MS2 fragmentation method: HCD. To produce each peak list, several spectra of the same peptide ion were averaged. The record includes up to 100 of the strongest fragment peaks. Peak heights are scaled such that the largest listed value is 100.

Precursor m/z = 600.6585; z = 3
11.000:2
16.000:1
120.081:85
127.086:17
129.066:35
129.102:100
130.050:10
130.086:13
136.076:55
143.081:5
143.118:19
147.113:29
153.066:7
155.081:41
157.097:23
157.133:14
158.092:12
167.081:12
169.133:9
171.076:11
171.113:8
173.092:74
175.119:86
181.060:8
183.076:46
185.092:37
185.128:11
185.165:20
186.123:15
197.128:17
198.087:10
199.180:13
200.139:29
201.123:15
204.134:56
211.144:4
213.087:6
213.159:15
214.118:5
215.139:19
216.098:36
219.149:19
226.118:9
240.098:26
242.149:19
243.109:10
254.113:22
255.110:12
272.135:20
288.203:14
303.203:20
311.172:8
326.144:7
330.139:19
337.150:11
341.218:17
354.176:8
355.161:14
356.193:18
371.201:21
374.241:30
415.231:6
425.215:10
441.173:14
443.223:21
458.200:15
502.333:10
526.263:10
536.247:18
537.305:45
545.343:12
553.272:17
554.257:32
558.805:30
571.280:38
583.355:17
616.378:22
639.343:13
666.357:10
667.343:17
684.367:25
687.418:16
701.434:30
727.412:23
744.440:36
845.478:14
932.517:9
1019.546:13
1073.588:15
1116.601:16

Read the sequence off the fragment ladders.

Precursor m/z 600.6585, charge 3+, neutral mass 1798.954 Da.

With water plus a proton (19.018) as the starting point, the y ladder from the C-terminus reads:
y1 147.113: +128.095 = K
y2 204.134: +57.021 = G
y3 303.203: +99.069 = V
y4 374.241: +71.038 = A
y5 545.343: +171.102 = K(+43.01)
y6 616.378: +71.035 = A
y7 687.418: +71.040 = A
y8 744.440: +57.022 = G
y9 845.478: +101.038 = T
y10 932.517: +87.039 = S
y11 1019.546: +87.029 = S
y12 1116.601: +97.055 = P
Gap from the last y ion to MH+: 683.36 = unidentified residues

b-ion series, N-terminus onward, starting at 1.007 (a proton):
b ion 129.066: +128.059 = a gap, perhaps Q, or A + G
b ion 216.098: +87.032 = S
b ion 458.200: +242.102 = a gap, perhaps N + Q
b ion 571.280: +113.080 = L/I
b ion 684.367: +113.087 = L/I

Reading, N- to C-terminus: <128.059>S<242.102>LLPSSTGAAK[+43.0058]AVGK (unresolved stretches are given as masses). L stands for leucine or isoleucine, which have the same mass.

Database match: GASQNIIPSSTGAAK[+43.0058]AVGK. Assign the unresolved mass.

Gap 128.059 -> GA (128.059)
Gap 242.102 -> QN (242.102)
Total: 1798.954 Da calculated, 1798.954 Da from the precursor.

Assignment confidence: 0.99
Fragment ions: 129.10 y1-H2O; 204.13 y2; 571.28 b6; 216.10 b3; 744.44 y8; 129.07 b2; 554.26 b6-NH3; 374.24 y4; 558.81 y12++; 147.11 y1; 684.37 b7; 727.41 y8-NH3; 616.38 y6; 371.20 internal GAAK[+43.0058]; 443.22 internal SQNI; 303.20 y3; 330.14 internal SQN; 356.19 internal QNI; 667.34 b7-NH3; 341.22 internal NII; 553.27 b6-H2O; 687.42 y7; 1116.60 y12; 186.12 y2-H2O; 458.20 b5; 441.17 b5-NH3; 845.48 y9; 1019.55 y11; 130.09 y1-NH3; 545.34 y5; 198.09 b3-H2O; 666.36 b7-H2O; 932.52 y10; 326.14 b4-H2O